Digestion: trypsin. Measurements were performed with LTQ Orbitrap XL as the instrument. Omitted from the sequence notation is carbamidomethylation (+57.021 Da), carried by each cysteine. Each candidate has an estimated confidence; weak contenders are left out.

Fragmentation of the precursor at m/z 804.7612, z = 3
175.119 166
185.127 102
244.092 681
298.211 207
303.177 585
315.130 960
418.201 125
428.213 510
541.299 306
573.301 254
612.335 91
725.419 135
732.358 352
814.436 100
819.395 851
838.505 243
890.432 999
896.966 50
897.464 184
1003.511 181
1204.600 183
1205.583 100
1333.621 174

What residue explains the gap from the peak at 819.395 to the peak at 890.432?
The interval measures 71.037 and matches alanine (A), residue mass 71.037.

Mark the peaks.
890.432: y8
315.130: b3
819.395: y7
244.092: b2
303.177: y2
428.213: b4
732.358: y6
541.299: b5
838.505: b8
298.211: int. ALI
1204.600: y11
1003.511: y9
1333.621: y12
175.119: y1
725.419: b7
418.201: y3
185.127: int. AL

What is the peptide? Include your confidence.
DQALILALLQESNLASSQVDQR
Posterior probability: 0.99

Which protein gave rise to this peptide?
Alpha-2-macroglobulin (yfhM, Q88QC4), residues 1364 to 1385.

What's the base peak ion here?
What appears at m/z 890.432 is y8, namely the last 8 residues (ASSQVDQR), charge 1+.

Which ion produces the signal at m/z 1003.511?
At m/z 1003.511 the ion is y9, which denotes the last 9 residues (LASSQVDQR), charge 1+.

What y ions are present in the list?
y1, y2, y3, y6, y7, y8, y9, y11 and y12.